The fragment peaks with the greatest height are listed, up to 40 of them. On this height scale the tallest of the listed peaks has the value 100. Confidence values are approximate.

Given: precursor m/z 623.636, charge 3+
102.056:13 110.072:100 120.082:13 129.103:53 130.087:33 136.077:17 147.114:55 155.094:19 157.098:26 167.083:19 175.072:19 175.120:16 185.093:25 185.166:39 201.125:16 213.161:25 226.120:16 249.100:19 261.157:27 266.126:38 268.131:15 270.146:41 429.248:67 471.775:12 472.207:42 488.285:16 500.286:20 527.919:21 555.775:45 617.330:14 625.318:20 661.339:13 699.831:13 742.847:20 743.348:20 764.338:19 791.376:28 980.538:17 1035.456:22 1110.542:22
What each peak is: 147.114 is y1 +K | 261.157 is y2 +N | 429.248 is y4 +PA | 661.339 is y6 +TM | 1110.542 is y10 | 555.775 is y10²⁺ | 742.847 is y14²⁺ | 791.376 is y15²⁺ +P | 527.919 is y15³⁺ | 175.072 is b2 +SS | 129.103 is y1-H2O | 130.087 is y1-NH3 | 270.146 is b3-H2O | 157.098 is int PS-CO | 167.083 is int PS-H2O | 185.093 is int PS | 201.125 is int SL | 266.126 is int HQ | 472.207 is int PSTAD | 110.072 is immonium H | 743.348 is y14²⁺+i
Possible identities:
#1 SSLPSTADPSHQTMPANK	90%
Chemical formula: C77H125N23O29S
Calculated mass: 1867.8734 Da
Intensity explained: 68%
Cleavages seen: 8 of 17
From protein: SPATS2-like protein (SPATS2L, Q9NUQ6)
Organism: Homo sapiens

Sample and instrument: Organism(s): Homo sapiens. Conditions of this sample: method: Q Exactive, LC-MS/MS. Fragmentation by HCD.